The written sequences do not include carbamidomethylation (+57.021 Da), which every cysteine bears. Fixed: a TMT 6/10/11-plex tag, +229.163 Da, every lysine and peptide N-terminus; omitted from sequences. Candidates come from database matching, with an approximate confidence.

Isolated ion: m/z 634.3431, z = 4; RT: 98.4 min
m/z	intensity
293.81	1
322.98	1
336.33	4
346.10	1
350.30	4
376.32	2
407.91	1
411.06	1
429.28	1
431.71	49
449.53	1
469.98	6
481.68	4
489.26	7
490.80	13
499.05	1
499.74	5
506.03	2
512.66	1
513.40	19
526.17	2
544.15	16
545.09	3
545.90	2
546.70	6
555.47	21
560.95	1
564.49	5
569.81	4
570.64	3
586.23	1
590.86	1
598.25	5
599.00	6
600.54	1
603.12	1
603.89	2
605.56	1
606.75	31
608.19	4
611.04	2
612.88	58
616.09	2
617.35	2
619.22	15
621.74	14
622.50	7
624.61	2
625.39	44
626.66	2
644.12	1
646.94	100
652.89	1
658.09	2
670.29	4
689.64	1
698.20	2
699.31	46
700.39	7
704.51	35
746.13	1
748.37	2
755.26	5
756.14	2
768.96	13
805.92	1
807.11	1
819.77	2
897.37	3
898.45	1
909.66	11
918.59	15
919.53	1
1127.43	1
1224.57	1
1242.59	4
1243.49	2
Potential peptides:
#1 VCPLPTTEDPGLPFHPNGK [99%]
Modified residues: only the fixed ones; Formula: C109[13C]8H182N26[15N]2O32S; Theoretical neutral mass: 2533.3405 Da; Error: +1.1 ppm; Backbone bonds with an ion: 8 of 18; Organism: Mus musculus
Fragment matches: 431.71 y10+++, 469.98 y11+++, 489.26 b2, 513.40 y7++ or y12+++, 569.81 y8++, 598.25 y9++, 612.88 y15+++ or b9-H2O++, 621.74 b9++, 646.94 y10++, 670.29 b10++, 699.31 b4 or b11++, 704.51 y11++, 768.96 y12++, 819.77 y13++, 897.37 b6, 898.45 b6 isotope, 909.66 y15-H2O++, 918.59 y15++, 1242.59 b9, 1243.49 b9 isotope

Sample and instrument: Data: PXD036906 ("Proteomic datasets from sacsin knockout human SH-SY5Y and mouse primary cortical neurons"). This sample is of Mus musculus origin. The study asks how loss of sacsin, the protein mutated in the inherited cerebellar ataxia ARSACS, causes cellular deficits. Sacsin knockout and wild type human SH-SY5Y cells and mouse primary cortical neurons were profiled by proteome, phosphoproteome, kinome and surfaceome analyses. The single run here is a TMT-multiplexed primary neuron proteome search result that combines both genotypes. For digestion, trypsin was used. These are CID spectra. Fragment m/z values are accurate only to about 0.5.